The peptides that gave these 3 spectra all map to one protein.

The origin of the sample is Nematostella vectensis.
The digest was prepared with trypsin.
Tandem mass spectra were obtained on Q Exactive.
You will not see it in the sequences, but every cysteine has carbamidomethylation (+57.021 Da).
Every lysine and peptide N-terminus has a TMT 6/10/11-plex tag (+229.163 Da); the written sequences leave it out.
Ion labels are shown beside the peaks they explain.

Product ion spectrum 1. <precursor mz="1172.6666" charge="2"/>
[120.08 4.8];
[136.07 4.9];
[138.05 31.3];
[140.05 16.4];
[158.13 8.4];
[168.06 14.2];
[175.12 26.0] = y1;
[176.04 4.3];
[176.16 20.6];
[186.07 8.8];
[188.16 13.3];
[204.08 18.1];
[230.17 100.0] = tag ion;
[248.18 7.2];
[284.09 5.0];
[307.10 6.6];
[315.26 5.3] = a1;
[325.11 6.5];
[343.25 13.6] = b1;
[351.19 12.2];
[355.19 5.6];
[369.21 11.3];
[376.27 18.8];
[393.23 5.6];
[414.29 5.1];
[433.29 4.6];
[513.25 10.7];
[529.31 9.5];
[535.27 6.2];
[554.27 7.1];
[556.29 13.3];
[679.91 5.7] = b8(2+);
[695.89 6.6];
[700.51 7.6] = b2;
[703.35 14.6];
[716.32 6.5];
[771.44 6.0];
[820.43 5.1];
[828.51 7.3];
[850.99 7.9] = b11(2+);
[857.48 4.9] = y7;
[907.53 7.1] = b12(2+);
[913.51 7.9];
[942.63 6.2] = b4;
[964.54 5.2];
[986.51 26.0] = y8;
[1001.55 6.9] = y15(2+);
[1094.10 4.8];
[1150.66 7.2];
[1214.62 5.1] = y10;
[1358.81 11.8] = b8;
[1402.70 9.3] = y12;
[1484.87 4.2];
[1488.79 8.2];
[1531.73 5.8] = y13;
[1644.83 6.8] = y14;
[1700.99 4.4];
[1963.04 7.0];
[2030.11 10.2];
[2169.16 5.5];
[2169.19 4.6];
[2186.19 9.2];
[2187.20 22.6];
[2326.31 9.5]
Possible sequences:
- LKLESTLDEVNLNLER [99%]

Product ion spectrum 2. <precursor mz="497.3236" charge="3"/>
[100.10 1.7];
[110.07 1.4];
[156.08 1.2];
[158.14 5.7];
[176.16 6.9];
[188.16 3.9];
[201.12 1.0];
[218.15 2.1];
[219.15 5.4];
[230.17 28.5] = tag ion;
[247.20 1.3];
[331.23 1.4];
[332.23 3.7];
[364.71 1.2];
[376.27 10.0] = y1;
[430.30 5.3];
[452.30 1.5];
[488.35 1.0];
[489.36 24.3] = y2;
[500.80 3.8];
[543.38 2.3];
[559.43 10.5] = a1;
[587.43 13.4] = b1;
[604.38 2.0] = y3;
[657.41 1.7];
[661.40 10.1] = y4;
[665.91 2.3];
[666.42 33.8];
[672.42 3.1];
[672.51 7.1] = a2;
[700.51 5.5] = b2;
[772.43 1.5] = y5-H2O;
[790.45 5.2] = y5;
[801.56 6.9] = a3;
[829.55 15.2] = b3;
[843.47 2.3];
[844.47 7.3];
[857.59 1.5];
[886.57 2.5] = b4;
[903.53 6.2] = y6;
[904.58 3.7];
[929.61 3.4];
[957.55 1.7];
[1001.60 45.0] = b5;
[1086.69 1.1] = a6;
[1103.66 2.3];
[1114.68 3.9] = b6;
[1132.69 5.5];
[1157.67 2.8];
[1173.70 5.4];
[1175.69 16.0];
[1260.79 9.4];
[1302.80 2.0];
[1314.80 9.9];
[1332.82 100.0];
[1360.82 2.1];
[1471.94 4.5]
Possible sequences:
- KLEGDLK [99%]

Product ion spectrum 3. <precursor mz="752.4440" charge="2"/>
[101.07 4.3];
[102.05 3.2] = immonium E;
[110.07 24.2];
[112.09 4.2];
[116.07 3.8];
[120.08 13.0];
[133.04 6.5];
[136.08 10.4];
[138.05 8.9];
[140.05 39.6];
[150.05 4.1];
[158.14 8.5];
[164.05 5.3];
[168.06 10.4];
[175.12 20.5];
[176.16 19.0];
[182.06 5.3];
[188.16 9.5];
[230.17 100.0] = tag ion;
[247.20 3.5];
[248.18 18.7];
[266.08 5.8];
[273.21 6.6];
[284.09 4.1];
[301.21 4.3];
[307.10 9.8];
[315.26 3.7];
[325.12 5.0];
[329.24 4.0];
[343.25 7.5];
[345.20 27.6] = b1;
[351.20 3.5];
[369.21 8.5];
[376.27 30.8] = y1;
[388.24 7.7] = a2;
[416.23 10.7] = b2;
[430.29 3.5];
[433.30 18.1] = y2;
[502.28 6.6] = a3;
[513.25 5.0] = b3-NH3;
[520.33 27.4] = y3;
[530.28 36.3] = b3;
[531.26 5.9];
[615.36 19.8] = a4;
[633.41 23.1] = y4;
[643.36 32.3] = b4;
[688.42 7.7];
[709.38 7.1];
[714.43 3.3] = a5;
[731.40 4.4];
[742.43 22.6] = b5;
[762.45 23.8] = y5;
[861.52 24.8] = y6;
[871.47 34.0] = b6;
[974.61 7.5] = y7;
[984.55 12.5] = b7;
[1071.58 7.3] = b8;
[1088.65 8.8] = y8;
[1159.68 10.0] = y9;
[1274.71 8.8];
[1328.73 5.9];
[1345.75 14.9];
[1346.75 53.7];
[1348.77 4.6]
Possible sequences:
- DANIVELSGK [99%]

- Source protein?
  Myosin motor domain-containing protein (NEMVEDRAFT_v1g60683, A7RUF8).

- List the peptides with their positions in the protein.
  LKLESTLDEVNLNLER (307-322), KLEGDLK (336-342), DANIVELSGK (366-375).

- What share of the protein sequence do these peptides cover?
  In residues: 33 of 513, or 6%.